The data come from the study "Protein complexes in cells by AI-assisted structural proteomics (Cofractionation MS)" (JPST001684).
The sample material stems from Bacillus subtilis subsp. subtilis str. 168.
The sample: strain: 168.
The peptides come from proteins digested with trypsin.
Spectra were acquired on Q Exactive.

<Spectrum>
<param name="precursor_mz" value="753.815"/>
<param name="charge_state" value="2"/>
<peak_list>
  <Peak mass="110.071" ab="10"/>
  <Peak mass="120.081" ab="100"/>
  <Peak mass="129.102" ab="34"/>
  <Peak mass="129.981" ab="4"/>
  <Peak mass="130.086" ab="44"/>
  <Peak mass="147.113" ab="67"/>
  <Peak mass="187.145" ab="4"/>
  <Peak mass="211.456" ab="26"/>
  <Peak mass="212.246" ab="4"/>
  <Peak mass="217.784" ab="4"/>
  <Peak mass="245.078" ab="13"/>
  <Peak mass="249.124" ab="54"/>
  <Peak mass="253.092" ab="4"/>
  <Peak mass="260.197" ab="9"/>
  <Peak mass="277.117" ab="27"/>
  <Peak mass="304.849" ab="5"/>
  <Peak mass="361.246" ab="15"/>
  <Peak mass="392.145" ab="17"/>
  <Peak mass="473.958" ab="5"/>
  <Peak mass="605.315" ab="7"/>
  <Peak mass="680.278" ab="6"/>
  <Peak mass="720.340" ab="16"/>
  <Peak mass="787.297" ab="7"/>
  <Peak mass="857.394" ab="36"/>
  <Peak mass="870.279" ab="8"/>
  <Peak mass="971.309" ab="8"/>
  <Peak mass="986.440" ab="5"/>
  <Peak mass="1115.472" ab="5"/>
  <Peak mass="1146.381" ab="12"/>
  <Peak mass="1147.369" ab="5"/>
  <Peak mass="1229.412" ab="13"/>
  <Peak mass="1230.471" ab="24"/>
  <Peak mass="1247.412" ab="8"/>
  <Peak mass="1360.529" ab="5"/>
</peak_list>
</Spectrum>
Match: FEDEEHDEDTIK [0.99]
Modified residues: none | Theoretical neutral mass: 1505.6158 Da | Matched intensity: 84% | Bonds covered: 10 of 11 | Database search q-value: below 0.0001 | Protein: Polyribonucleotide nucleotidyltransferase (pnp, P50849) | Order not fixed by the main ion series: E8-D9
Peak identities: 110.071 [immonium H], 120.081 [immonium F], 129.102 [y1-H2O], 130.086 [y1-NH3], 147.113 [y1], 245.078 [internal-ED], 249.124 [a2], 253.092 [internal-HD], 260.197 [y2], 277.117 [b2], 361.246 [y3], 392.145 [b3], 605.315 [y5], 680.278 [y11++], 720.340 [y6], 787.297 [b6], 857.394 [y7], 986.440 [y8], 1115.472 [y9], 1146.381 [b9], 1229.412 [b10-H2O], 1247.412 [b10], 1360.529 [b11]